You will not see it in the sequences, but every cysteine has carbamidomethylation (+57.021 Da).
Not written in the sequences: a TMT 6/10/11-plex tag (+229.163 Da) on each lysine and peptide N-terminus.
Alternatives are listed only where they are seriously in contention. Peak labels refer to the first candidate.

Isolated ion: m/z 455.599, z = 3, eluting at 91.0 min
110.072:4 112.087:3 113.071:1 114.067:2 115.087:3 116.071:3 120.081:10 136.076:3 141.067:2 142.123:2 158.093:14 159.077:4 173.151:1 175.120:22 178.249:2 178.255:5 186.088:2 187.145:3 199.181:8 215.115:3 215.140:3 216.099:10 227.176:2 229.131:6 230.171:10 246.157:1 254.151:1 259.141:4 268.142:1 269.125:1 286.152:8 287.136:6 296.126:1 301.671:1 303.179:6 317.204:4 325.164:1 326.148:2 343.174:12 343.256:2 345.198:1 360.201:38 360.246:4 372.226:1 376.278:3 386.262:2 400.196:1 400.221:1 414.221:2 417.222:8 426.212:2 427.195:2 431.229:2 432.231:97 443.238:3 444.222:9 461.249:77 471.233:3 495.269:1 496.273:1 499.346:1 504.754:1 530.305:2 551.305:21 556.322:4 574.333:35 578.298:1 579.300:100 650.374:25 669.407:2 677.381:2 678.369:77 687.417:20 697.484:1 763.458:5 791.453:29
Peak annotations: {"y1+": 175.120, "y2+": 246.157, "y3+": 303.179, "y4+": 360.201, "y5+": 461.249, "y6+": 574.333, "y7+": 687.417, "b1+": 317.204, "b2+": 432.231, "b3+": 579.300, "b4+": 678.369, "b5+": 791.453, "y1-NH3+": 158.093, "y2-NH3+": 229.131, "y3-NH3+": 286.152, "y4-NH3+": 343.174, "y5-H2O+": 443.238, "y5-NH3+": 444.222, "y6-H2O+": 556.322, "y7-H2O+": 669.407, "b2-H2O+": 414.221, "a3+": 551.305, "a4+": 650.374, "a5+": 763.458, "internal-TG-H2O": 141.067, "internal-TG": 159.077, "internal-GGA": 186.088, "internal-IT-CO": 187.145, "internal-LI-CO": 199.181, "internal-IT": 215.140, "internal-TGG": 216.099, "internal-LI": 227.176, "internal-TGGA": 287.136, "imm R-NH3": 112.087, "imm F": 120.081, "tag ion": 230.171}
Peptide candidates:
#1 SDFVLITGGAR [very strong]
Chemical formula: C58[13C]4H102N15[15N]O18; Matched intensity: 89%; Protein match: Adenosylcobinamide kinase (Dhaf_3286, B8G2F4); Observed mass: 1363.775 Da

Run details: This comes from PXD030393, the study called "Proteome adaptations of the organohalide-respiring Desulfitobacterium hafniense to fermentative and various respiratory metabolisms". Biological source: Desulfitobacterium hafniense DCB-2. Sample details: strain: DCB-2; material: cells; extract: OFF-Gel peptide fraction; fraction: 05. Peptides were generated by digestion with trypsin. Which instrument and fragmentation? Orbitrap Fusion Lumos and HCD.